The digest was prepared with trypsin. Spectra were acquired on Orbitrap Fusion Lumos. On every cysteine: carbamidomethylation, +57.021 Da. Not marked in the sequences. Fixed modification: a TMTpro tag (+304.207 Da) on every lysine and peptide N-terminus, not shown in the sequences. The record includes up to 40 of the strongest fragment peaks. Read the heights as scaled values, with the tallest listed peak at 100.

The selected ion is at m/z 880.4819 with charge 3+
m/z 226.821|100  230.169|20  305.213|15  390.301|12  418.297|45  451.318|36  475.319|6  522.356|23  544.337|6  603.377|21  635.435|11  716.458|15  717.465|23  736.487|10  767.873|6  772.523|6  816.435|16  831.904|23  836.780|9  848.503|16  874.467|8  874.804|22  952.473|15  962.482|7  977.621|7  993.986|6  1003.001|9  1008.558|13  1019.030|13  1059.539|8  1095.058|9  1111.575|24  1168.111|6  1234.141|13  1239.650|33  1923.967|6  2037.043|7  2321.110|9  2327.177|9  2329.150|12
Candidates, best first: not identified
Neutral mass: 2638.424 Da